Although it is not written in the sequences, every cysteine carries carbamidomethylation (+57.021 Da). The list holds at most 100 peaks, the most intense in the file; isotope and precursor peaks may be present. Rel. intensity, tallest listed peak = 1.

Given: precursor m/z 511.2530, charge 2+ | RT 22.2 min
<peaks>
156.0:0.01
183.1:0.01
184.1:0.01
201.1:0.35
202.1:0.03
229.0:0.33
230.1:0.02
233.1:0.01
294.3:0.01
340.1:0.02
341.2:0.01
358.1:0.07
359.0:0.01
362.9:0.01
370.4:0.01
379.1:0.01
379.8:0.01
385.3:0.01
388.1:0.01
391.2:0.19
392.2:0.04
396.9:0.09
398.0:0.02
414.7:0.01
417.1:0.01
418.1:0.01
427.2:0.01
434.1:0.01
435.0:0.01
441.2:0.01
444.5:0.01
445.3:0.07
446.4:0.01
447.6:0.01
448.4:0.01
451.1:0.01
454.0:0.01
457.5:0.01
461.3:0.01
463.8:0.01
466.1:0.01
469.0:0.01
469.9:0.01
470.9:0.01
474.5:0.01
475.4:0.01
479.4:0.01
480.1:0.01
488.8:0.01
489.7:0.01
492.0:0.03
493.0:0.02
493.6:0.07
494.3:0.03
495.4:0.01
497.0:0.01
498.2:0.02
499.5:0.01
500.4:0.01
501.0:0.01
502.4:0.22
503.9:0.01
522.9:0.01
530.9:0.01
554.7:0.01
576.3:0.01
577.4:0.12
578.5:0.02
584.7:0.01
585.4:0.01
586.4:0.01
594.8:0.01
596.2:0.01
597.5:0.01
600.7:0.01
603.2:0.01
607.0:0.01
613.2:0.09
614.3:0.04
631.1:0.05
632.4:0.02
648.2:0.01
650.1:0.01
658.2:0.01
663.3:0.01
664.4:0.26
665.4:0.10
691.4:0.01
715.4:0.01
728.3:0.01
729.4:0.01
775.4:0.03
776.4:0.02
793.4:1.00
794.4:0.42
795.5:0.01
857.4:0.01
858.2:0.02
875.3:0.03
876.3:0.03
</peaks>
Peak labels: y3 at 391.2, y4 at 577.4, y5 at 664.4, y6 at 793.4, b2 at 229.0, b3 at 358.1, b4 at 445.3, b5 at 631.1, b7 at 875.3, y6-H2O at 775.4, b5-H2O at 613.2, a2 at 201.1, prec-H2O++ at 502.4, b3 iso1 at 359.0, y3 iso1 at 392.2, b4 iso1 at 446.4, y4 iso1 at 578.5, b5-H2O iso1 at 614.3, y5 iso1 at 665.4, y6 iso1 at 794.4
First choice: DIESWPFK
Match confidence: 99%
Formula: C49H68N10O14 | Intensity explained: 78% | From protein: non-chaperonin molecular chaperone ATPase (LEL_01216, A0A168KGV0) | Protein positions: 89-96

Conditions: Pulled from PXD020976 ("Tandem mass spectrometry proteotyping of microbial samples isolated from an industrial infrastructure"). Cleavage enzyme: trypsin. Instrument for these spectra: LTQ Orbitrap. Expect fragment mass errors of up to 0.5 m/z.